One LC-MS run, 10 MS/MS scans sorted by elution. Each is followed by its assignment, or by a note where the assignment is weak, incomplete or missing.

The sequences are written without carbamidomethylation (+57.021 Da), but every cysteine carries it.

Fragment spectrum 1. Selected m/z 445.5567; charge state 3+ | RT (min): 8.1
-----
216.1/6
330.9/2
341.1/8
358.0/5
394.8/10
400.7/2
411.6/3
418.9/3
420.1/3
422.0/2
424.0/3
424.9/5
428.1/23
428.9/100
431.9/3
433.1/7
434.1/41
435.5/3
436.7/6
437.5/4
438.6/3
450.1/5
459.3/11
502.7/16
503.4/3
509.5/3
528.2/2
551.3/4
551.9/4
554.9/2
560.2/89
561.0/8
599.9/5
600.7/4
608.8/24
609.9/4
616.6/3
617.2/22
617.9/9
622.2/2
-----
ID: TNDSEATNKLNK [confident]
Formula: C53H91N17O23; Protein: DNA helicase RecQ (C8U37_1243, A0A2T5IB84); Residues: 348-359; Measured neutral mass: 1333.648 Da
Peak identities: b2 (216.1); y7²⁺ (394.8); y8²⁺ (459.3); y9²⁺ (502.7); y10²⁺ (560.2); y11-NH3²⁺ or y11-H2O²⁺ (608.8); y11²⁺ (617.2)

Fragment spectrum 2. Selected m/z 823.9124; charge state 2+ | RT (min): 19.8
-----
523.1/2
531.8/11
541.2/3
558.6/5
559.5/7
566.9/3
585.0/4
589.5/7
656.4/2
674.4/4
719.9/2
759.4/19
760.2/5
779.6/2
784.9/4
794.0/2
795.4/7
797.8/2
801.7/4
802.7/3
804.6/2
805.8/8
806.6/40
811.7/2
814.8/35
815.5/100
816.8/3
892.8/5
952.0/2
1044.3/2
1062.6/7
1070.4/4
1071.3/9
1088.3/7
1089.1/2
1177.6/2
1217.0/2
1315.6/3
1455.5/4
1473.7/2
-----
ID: QIVEDMEKDEVRR [confident]
Formula: C67H115N21O25S; Protein: Polyribonucleotide nucleotidyltransferase (pnp, A0A2T5IRH4); Residues: 299-311; Measured neutral mass: 1645.810 Da
Peak identities: y8²⁺ (531.8); y4-H2O (541.2); y4 (559.5); y9²⁺ (589.5); y5-H2O (656.4); y5 (674.4); prec-H2O²⁺ (814.8); y8 (1062.6); b9-H2O (1070.4); b9-NH3 (1071.3)

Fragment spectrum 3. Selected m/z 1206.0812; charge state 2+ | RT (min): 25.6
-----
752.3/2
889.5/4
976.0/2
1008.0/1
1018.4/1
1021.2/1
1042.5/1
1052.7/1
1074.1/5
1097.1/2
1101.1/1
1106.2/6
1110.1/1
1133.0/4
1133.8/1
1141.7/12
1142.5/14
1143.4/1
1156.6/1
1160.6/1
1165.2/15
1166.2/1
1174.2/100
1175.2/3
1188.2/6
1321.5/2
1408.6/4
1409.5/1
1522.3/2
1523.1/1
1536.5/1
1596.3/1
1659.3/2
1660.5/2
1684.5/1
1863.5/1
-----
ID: LSPVLAM[+15.9949]M[+15.9949]KSDSTEHGFQLCK [probable]
Formula: C102H167N27O34S3; Protein: Aldehyde-alcohol dehydrogenase (C8U37_1337, A0A2T5I843); Residues: 351-371; Measured neutral mass: 2410.148 Da
Peak identities: y6 (752.3); y7 (889.5); y8 (1018.4); y19²⁺ (1106.2); b20²⁺ (1133.0); y12 (1408.6); y12 isotope (1409.5)

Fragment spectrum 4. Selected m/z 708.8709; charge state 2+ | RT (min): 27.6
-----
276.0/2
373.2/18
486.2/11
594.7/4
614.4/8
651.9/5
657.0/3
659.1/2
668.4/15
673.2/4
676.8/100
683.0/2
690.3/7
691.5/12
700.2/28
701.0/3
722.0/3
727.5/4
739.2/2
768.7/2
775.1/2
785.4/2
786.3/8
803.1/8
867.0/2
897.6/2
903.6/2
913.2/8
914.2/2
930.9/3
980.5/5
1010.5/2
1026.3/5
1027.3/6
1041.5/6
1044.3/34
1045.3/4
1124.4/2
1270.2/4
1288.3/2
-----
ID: NNM[+15.9949]QWIKLPEK [confident]
Formula: C63H101N17O18S; Protein: Aldehyde-alcohol dehydrogenase (C8U37_1337, A0A2T5I843); Residues: 459-469; Measured neutral mass: 1415.727 Da
Peak identities: y2 (276.0); y3 (373.2); y4 (486.2); y9²⁺ (594.7); y5 (614.4); y10²⁺ (651.9); b5-NH3 (673.2); b5 (690.3); y6 (727.5); b6-NH3 (786.3); b6 (803.1); b7-H2O or y7 (913.2); b8-H2O (1026.3); b8-NH3 (1027.3); y8 (1041.5); b8 (1044.3); b8 isotope (1045.3)

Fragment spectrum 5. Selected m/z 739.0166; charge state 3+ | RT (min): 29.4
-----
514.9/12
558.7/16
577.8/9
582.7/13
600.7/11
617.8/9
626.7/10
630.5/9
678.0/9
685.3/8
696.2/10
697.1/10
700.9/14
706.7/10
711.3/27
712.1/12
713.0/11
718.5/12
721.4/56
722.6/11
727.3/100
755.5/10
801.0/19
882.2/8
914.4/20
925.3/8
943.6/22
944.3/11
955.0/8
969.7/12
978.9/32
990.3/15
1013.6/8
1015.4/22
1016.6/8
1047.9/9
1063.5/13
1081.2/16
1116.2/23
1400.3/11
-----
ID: EEEVQKENLTAMM[+15.9949]DGYIAK [possible]; else EEEVQKENLTAM[+15.9949]MDGYIAK [unlikely]
Protein: Formate acetyltransferase (C8U37_10827, A0A2T5IKY9); Residues: 665-683; Measured neutral mass: 2214.028 Da
Peak identities (top candidate): y10²⁺ (558.7); b10²⁺ (600.7); y18³⁺ (696.2); y14²⁺ (801.0); y16²⁺ (914.4); y8 (944.3); y17²⁺ (978.9); y9 (1015.4); y10 (1116.2)

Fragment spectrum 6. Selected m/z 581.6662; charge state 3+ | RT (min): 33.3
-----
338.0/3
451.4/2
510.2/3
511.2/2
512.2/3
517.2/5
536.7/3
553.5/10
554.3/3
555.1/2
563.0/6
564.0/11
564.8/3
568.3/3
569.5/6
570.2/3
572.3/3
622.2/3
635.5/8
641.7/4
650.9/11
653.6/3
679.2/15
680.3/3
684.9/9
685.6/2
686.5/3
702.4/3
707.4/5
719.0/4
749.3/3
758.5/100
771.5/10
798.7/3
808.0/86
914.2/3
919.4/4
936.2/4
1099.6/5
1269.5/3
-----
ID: KVFVGLYEKDLIYR [confident]
Formula: C84H131N19O21; Protein: Valine--tRNA ligase (valS, A0A2T5IR62); Residues: 160-173; Measured neutral mass: 1741.977 Da
Peak identities: y2 (338.0); y4 (564.0); y4 isotope (564.8); y10²⁺ (635.5); y5 (679.2); y5 isotope (680.3); y11²⁺ (684.9); y12²⁺ (758.5); y13²⁺ (808.0); y8 (1099.6); y10 (1269.5)

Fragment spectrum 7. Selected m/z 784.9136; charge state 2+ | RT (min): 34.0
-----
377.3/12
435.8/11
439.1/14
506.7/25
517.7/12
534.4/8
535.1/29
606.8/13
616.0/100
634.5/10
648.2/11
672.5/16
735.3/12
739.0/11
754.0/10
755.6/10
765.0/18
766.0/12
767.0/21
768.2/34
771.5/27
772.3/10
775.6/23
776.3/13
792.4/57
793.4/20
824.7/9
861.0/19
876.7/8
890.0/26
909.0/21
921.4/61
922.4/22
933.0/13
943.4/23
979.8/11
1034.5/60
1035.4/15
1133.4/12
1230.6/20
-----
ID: [-17.0265]-QNLPVLEGTKEMAR [confident]
Formula: C67H113N19O22S; Protein: Transketolase (C8U37_12017, A0A2T5ID67); Residues: 521-534; Measured neutral mass: 1567.813 Da
Peak identities: y9²⁺ (517.7); b5 (535.1); y11²⁺ (616.0); b6 (648.2); y12²⁺ (672.5); y6 (735.3); y7 (792.4); y7 isotope (793.4); y8 (921.4); y8 isotope (922.4); y9 (1034.5); y9 isotope (1035.4); y10 (1133.4); y11 (1230.6)

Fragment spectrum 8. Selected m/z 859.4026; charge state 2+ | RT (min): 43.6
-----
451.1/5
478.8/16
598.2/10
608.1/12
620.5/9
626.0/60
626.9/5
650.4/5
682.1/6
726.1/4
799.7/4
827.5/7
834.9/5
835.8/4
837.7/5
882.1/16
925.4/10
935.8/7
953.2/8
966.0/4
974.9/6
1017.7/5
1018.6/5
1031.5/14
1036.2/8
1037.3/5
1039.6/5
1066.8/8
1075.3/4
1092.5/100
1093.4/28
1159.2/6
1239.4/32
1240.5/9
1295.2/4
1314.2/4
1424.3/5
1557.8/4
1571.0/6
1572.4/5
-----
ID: DTDFFPLTVNYEEK [probable]
Formula: C79H112N16O27; Protein: Polyribonucleotide nucleotidyltransferase (pnp, A0A2T5IRH4); Residues: 52-65; Measured neutral mass: 1716.791 Da
Peak identities: a4 (451.1); b4 (478.8); a5 (598.2); b5-H2O (608.1); y10²⁺ (620.5); b5 (626.0); b5 isotope (626.9); y5 (682.1); y7 (882.1); b9 (1036.2); b9 isotope (1037.3); y9-NH3 (1075.3); y9 (1092.5); y9 isotope (1093.4); y10 (1239.4); y10 isotope (1240.5); b11-H2O (1295.2); b12-H2O (1424.3)

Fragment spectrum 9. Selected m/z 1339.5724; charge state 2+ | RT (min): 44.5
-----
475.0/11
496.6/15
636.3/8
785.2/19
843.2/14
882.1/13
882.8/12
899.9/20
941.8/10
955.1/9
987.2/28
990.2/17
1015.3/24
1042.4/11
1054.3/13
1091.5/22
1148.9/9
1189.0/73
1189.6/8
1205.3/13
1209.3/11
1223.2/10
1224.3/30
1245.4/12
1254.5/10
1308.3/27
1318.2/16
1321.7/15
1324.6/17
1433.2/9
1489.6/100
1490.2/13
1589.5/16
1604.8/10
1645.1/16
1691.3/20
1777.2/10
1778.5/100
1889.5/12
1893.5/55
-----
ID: TEFLYMDSSDFPTEDEQFDAYK [probable]
Formula: C120H164N24O44S; Protein: Phosphoenolpyruvate-protein phosphotransferase (C8U37_10192, A0A2T5IR09); Residues: 299-320; Measured neutral mass: 2677.130 Da
Peak identities: b5-H2O (636.3); b6 (785.2); b7-H2O or y7-H2O (882.1); b8 (987.2); y8 (1015.3); b10 (1189.0); y20²⁺ (1224.3); y10 (1245.4); a11 (1308.3); b11-H2O (1318.2); b12 (1433.2); y12 (1489.6); y14 (1691.3); y15 or b15 (1778.5); b16-H2O (1889.5); y16 (1893.5)

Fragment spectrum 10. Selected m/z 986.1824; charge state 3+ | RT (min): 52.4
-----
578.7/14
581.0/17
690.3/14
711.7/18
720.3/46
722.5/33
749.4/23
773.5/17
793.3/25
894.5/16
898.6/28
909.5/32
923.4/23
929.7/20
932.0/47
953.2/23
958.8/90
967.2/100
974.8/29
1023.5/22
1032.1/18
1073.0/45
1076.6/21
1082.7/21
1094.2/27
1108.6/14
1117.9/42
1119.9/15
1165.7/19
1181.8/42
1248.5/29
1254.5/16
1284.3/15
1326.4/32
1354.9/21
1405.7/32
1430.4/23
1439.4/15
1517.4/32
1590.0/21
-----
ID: TIAM[+15.9949]INKYFGGNIPAALAAETAFDAELK [probable]
Formula: C134H210N32O41S; Protein: Methionine--tRNA ligase (metG, A0A2T5IPC9); Residues: 373-400; Measured neutral mass: 2955.525 Da
Peak identities: b13²⁺ (720.3); y6 (722.5); y7 (793.3); y8 (894.5); y19²⁺ (929.7); b18²⁺ (932.0); b19²⁺ (967.2); y9 (1023.5); b20²⁺ (1032.1); b21²⁺ (1082.7); y10 (1094.2); b22²⁺ (1117.9); y11 (1165.7); b25²⁺ (1284.3); b12 (1326.4); b27²⁺ (1405.7); b13 (1439.4); y15 (1517.4)

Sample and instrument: Sample from Trichococcus patagoniensis. Cells lysed by French press; 40 µg protein run briefly on SDS gel, Coomassie stained, reduced and carbamidomethylated, cut into 4 slices, in-gel trypsin digestion; nanoLC–LTQ-Orbitrap XL MS/MS. Sample details: strain: DSM 18806T; material: cells; treatment: growth at 30 °C; extract: French press lysate, in-gel tryptic digest; fraction: gel slice a. Peptides were produced with trypsin as the protease. Fragmentation was carried out by CID. Fragments were measured at unit resolution, so match them within 0.5 m/z.